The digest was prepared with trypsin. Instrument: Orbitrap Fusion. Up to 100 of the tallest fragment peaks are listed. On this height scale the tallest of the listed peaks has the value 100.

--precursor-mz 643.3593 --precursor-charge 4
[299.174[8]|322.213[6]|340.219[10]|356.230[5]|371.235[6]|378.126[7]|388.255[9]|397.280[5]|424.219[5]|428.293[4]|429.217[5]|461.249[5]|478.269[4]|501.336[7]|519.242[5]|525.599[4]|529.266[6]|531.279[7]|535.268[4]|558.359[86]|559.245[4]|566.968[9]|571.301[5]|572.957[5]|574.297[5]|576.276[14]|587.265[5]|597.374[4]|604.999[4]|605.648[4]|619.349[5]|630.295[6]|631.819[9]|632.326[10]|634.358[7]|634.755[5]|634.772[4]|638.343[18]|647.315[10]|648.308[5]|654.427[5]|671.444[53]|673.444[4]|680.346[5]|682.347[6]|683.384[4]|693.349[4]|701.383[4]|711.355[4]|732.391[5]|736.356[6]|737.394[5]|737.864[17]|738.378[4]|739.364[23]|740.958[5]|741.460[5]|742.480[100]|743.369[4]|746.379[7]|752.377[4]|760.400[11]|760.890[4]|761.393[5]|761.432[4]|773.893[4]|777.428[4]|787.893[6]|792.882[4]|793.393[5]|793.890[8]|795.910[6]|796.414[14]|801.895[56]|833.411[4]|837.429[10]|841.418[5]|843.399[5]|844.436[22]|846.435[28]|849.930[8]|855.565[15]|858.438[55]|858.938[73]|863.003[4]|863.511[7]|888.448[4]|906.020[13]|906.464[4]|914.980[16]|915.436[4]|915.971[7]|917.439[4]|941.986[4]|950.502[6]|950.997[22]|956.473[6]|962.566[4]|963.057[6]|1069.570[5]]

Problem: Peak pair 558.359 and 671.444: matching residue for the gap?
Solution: Subtraction gives 113.085, which matches the residue mass of leucine or isoleucine (L/I) (113.084).

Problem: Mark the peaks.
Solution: 388.255 = y3, 424.219 = b8 2+, 461.249 = internal-KNFA, 501.336 = y4, 558.359 = y5, 559.245 = b5-NH3, 576.276 = b5, 630.295 = b6-NH3, 647.315 = b6, 671.444 = y6, 680.346 = b12 2+, 737.864 = b13 2+, 740.958 = y13 2+, 741.460 = y13 2+ 13C, 742.480 = y7, 743.369 = b7-NH3, 760.400 = b7, 792.882 = b14-H2O 2+, 801.895 = b14 2+, 849.930 = b15-NH3 2+, 855.565 = y8, 858.438 = b15 2+, 858.938 = b15 2+ 13C, 906.020 = y16 2+, 906.464 = b16-NH3 2+, 914.980 = b16 2+, 941.986 = b17-NH3 2+, 950.502 = b17 2+, 962.566 = y17 2+

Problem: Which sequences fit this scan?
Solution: ADKNFALSDQIRDQLIALGIQLK [very high, 99%]